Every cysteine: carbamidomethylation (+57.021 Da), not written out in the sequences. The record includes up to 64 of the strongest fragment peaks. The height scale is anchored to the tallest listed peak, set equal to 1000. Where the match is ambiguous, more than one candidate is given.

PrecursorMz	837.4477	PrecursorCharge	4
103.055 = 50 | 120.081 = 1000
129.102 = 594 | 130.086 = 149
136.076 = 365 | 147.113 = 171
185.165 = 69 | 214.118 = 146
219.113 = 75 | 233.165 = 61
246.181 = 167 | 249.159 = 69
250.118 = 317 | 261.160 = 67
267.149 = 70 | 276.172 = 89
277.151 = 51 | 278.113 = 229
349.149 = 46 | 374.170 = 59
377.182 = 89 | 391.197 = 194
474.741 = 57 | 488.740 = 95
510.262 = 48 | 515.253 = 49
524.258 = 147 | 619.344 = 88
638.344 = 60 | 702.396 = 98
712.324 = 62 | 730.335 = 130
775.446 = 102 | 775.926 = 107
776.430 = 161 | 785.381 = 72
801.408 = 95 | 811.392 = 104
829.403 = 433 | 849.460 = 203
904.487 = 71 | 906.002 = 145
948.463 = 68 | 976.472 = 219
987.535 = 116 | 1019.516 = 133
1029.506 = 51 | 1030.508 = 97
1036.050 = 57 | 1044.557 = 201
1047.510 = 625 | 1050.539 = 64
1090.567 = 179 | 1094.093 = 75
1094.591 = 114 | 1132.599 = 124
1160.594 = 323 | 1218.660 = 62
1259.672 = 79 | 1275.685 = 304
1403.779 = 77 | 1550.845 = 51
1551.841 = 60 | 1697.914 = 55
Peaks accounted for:
m/z 147.113: y1 +K
m/z 246.181: y2 +V
m/z 619.344: y5 +PFE
m/z 775.446: y6 +R
m/z 904.487: y7 +E
m/z 1090.567: y8 +W
m/z 1218.660: y9 +K
m/z 1275.685: y10 +G
m/z 638.344: y10++
m/z 1403.779: y11 +K
m/z 702.396: y11++
m/z 1550.845: y12 +F
m/z 775.926: y12++
m/z 1697.914: y13 +F
m/z 849.460: y13++
m/z 906.002: y14++ +I
m/z 987.535: y15++ +Y
m/z 1044.557: y16++ +N
m/z 1094.093: y17++ +V
m/z 730.335: b6
m/z 829.403: b7 +V
m/z 976.472: b8 +F
m/z 488.740: b8++
m/z 1047.510: b9 +A
m/z 524.258: b9++
m/z 1160.594: b10 +L
m/z 1259.672: b11 +V
m/z 129.102: y1-H2O
m/z 130.086: y1-NH3
m/z 1036.050: y16-NH3++
m/z 712.324: b6-H2O
m/z 811.392: b7-H2O
m/z 1029.506: b9-H2O
m/z 515.253: b9-H2O++
m/z 801.408: a7
m/z 1019.516: a9
m/z 1132.599: a10
m/z 214.118: internal VN
m/z 219.113: internal FA
m/z 233.165: internal IF-CO
m/z 250.118: internal NY-CO
m/z 261.160: internal IF
m/z 276.172: internal FK
m/z 278.113: internal NY
m/z 374.170: internal PFE
m/z 377.182: internal VNY
m/z 391.197: internal NYI
m/z 120.081: F immonium
m/z 136.076: Y immonium
m/z 776.430: y12++ 13C
m/z 1094.591: y17++ 13C
m/z 1551.841: y12 13C
Call: ELDRDTVFALVNYIFFKGKWERPFEVK
Match confidence: firm
Modified residues: none | Theoretical neutral mass: 3345.7550 Da | Matched intensity: 92% | Bond coverage: 19 of 26 | Neutral mass: 3345.762 Da

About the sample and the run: The sample originates from Homo sapiens. Sample conditions: material: peripheral blood mononuclear cell culture supernatant; treatment: untreated control; extract: secreted proteins; method: Q Exactive shotgun proteomics. Enzyme: trypsin. Precursor fragmentation: HCD.